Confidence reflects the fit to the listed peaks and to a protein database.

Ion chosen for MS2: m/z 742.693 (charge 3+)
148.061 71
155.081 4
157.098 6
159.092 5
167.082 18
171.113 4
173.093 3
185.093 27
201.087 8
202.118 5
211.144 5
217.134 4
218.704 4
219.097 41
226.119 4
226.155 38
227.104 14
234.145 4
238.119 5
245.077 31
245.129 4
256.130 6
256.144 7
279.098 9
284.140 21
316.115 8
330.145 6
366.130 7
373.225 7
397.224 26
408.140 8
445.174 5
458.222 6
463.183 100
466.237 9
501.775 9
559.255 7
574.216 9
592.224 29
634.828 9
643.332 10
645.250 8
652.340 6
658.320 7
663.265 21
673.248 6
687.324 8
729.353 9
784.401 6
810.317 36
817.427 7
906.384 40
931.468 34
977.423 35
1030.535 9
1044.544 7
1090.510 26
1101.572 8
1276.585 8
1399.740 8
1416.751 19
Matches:
1. FPKPPSYNVATTLPSYDEAE (99%)
PTMs: none
Matched intensity: 50%
Protein: NEDD4 family-interacting protein 1 (Ndfip1, Q8R0W6)
Taxon: Mus musculus
Precursor neutral mass: 2225.057 Da
Order not shown by the fragments: F1-P2, P4-Y7, P14-E18
Fragment annotation:
148.061 71 y1
155.081 4 unknown
157.098 6 unknown
159.092 5 unknown
167.082 18 unknown
171.113 4 unknown
173.093 3 unknown
185.093 27 unknown
201.087 8 y2-H2O
202.118 5 unknown
211.144 5 unknown
217.134 4 a2
218.704 4 unknown
219.097 41 y2
226.119 4 unknown
226.155 38 unknown
227.104 14 unknown
234.145 4 unknown
238.119 5 unknown
245.077 31 unknown
245.129 4 b2
256.130 6 unknown
256.144 7 unknown
279.098 9 unknown
284.140 21 unknown
316.115 8 internal DEA
330.145 6 unknown
366.130 7 internal SYD
373.225 7 b3
397.224 26 unknown
408.140 8 internal YDE
445.174 5 unknown
458.222 6 unknown
463.183 100 internal PSYD
466.237 9 b8++
501.775 9 unknown
559.255 7 internal PPSYN
574.216 9 unknown
592.224 29 internal PSYDE
634.828 9 unknown
643.332 10 b12-H2O++
645.250 8 unknown
652.340 6 b12++
658.320 7 internal PPSYNV
663.265 21 internal PSYDEA
673.248 6 unknown
687.324 8 unknown
729.353 9 unknown
784.401 6 unknown
810.317 36 y7
817.427 7 b7
906.384 40 unknown
931.468 34 b8
977.423 35 unknown
1030.535 9 b9
1044.544 7 unknown
1090.510 26 unknown
1101.572 8 b10
1276.585 8 unknown
1399.740 8 unknown
1416.751 19 b13

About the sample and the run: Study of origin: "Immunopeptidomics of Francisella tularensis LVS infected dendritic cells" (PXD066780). Digestion: none; peptides measured without protease treatment. Instrument used: Q Exactive.